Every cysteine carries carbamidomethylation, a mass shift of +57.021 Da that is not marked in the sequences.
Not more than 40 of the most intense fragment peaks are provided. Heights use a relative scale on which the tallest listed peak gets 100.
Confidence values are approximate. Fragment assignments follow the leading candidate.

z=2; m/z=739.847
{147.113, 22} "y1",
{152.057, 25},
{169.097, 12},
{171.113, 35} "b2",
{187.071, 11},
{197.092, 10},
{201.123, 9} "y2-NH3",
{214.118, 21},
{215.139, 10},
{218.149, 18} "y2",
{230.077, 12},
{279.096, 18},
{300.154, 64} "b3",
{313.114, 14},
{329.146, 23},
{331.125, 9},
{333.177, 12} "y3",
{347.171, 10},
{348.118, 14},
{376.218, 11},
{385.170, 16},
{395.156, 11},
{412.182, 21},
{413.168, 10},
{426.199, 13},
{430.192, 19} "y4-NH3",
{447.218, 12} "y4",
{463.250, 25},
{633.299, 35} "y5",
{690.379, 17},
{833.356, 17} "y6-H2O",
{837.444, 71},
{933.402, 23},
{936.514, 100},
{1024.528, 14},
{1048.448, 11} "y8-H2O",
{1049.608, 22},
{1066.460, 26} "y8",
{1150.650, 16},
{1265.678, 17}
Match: LGELSQW[Dioxidation]WNDAK
Estimated probability: 85%
Also possible: anything else (15%)
Elemental formula: C66H95N17O22
Calculated mass: 1477.6838 Da
Intensity explained: 33%
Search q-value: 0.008
Organism: Caenorhabditis elegans
Neutral mass: 1477.679 Da
Residues the ladder does not order: L1-G2, S5-W7

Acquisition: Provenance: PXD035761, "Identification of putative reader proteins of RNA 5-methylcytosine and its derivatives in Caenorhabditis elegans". Sample organism: Caenorhabditis elegans. Experimental condition: material: whole worm lysate, RNA bait pulldown; time: gravid adult; medium: NGM plates with E. coli HB101. Digestion enzyme: trypsin. Measurements were performed with Q Exactive as the instrument. Fragments with a clear isotope pattern were recalculated as singly charged ions.